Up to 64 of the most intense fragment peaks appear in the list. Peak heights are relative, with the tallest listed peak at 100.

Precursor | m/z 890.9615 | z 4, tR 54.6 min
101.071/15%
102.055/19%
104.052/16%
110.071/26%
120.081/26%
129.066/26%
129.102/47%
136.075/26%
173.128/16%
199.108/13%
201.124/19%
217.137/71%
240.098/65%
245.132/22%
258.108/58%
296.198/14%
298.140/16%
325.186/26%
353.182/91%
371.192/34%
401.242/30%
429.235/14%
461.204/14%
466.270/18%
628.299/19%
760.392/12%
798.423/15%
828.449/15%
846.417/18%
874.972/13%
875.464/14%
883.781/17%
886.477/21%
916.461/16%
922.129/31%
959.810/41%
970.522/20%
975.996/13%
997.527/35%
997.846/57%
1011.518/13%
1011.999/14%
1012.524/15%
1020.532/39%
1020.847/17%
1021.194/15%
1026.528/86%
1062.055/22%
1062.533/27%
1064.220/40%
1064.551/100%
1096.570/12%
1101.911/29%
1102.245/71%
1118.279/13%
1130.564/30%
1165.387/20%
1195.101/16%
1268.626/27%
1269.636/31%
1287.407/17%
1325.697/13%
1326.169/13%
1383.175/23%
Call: EQLLSLLDIFEHTASDLEETQKSIEKEKMR [confident]
PTMs: none; Molecular formula: C154H254N40O54S; Calculated monoisotopic mass: 3559.8080 Da; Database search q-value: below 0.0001; From protein: Uncharacterized protein (Amuc_1485, B2UL34); Taxon: Akkermansia muciniphila; Observed mass: 3559.817 Da; Residues the ladder does not order: E1-Q2, S15-D16, L17-K22, S23-R30
Peak identities: immonium Q at 101.07; a1 at 102.06; immonium M at 104.05; immonium H at 110.07; immonium F at 120.08; int LS-CO at 173.13; int LS at 201.12; b2-H2O at 240.10; b2 at 258.11; b3-H2O at 353.18; b3 at 371.19; int SLLD at 429.24; b4-H2O at 466.27; y14 2+ at 874.97; y22 3+ at 883.78; y23 3+ at 922.13; y24 3+ at 959.81; y16 2+ at 976.00; y25 3+ at 997.53; y17 2+ at 1011.52; y8 at 1020.53; y26 3+ at 1026.53; y18 2+ at 1062.06; y27 3+ at 1064.22; y27 3+ isotope at 1064.55; y28 3+ at 1101.91; y28 3+ isotope at 1102.25; y19 2+ at 1130.56; y20 2+ at 1195.10; y21 2+ at 1268.63

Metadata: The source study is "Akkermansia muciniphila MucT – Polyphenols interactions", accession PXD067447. This sample is of Akkermansia muciniphila ATCC BAA-835 origin. Protease: trypsin. Instrument = Orbitrap Exploris 480; fragmentation = HCD.